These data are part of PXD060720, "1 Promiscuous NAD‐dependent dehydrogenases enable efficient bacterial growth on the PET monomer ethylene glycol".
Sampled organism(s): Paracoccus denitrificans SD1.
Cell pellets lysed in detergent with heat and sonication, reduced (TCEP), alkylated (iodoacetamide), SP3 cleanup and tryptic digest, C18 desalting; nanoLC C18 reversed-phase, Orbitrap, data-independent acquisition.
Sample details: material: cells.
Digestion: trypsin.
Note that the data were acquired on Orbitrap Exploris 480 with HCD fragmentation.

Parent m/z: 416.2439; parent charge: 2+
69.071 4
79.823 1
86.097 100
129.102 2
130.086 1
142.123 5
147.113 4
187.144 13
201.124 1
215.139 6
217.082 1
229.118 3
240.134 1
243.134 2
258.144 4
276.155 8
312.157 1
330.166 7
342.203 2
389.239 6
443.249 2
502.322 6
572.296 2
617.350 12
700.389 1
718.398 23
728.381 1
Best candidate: ITDLLEK
Confidence: almost certain
Alternatives: -
Error: -2.0 ppm
Share of listed intensity explained: 94%
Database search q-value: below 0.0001
From protein: Large ribosomal subunit protein bL21 (rplU, A1B9H5)
Taxon: Paracoccus denitrificans
Neutral mass: 830.473 Da
Fragment ions: immonium L/I (86.097) | y(1)-H2O (129.102) | y(1)-NH3 (130.086) | y(1) (147.113) | a(2) (187.144) | internal-DL-CO (201.124) | b(2) (215.139) | internal-TD (217.082) | internal-DL (229.118) | internal-LE (243.134) | y(2)-H2O (258.144) | y(2) (276.155) | b(3)-H2O (312.157) | b(3) (330.166) | internal-DLL (342.203) | y(3) (389.239) | b(4) (443.249) | y(4) (502.322) | y(5) (617.350) | y(6)-H2O (700.389) | y(6) (718.398)